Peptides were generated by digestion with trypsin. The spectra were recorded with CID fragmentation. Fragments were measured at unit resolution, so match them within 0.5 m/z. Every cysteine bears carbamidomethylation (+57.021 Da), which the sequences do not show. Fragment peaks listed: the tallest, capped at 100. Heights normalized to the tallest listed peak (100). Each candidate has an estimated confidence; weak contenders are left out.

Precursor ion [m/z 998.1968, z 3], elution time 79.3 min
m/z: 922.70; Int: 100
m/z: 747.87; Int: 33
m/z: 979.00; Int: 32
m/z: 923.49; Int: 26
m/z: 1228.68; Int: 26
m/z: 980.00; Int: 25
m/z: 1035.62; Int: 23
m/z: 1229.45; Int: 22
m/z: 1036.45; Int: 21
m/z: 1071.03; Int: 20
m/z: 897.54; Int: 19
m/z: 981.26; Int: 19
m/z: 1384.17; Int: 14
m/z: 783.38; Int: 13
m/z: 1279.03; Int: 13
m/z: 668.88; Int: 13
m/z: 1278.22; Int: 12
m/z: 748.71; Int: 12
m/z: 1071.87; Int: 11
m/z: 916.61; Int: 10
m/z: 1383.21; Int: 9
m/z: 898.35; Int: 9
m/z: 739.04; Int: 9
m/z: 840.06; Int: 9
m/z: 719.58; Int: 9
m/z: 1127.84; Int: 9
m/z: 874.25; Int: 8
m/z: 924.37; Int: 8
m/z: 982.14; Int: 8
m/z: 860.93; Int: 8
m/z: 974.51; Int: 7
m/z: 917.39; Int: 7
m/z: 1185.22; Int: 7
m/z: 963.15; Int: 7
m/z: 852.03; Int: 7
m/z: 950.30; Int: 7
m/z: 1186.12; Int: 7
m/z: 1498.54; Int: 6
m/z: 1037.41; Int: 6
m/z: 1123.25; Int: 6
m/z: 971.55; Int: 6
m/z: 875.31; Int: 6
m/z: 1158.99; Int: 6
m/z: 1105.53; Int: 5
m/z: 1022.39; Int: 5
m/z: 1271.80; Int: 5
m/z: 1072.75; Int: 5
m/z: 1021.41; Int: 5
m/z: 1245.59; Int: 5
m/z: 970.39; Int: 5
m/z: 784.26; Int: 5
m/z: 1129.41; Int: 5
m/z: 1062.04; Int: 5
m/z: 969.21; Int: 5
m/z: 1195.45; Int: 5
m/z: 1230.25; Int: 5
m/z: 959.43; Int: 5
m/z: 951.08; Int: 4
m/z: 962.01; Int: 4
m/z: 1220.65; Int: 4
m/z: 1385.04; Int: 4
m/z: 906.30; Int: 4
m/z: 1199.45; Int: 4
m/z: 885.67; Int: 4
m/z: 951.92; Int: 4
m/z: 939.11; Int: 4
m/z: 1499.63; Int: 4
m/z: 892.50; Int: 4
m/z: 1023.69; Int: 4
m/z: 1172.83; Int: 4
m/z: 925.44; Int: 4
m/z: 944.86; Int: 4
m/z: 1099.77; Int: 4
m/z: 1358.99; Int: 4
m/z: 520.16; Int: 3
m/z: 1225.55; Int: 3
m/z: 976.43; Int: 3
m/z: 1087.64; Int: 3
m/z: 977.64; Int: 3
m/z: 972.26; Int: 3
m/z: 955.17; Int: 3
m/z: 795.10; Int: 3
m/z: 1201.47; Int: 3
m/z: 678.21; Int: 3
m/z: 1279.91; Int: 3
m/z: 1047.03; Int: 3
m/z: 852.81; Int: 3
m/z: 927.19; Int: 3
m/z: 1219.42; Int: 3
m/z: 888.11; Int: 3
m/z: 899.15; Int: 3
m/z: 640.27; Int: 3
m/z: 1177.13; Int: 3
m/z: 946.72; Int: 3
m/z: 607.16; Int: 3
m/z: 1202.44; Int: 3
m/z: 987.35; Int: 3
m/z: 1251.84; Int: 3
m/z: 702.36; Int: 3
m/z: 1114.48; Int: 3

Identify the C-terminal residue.
Arginine, written R.

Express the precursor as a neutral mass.
M = (m/z − 1.00728) × 3 = 2991.569 Da.

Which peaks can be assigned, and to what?
640.27 = y5; 668.88 = y13 2+; 719.58 = y14 2+; 747.87 = y15 2+; 783.38 = y16 2+; 840.06 = y17 2+; 897.54 = y18 2+; 979.00 = y19 2+; 1035.62 = y20 2+; 1071.03 = y21 2+; 1127.84 = y22 2+; 1228.68 = y24 2+; 1278.22 = y25 2+; 1383.21 = y27 2+; 922.70 = y27 3+; 1199.45 = b11; 739.04 = y15-H2O 2+ or b7

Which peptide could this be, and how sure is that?
LNPLVSDLALYDIAGTPGVAADVSHINTR, 0.99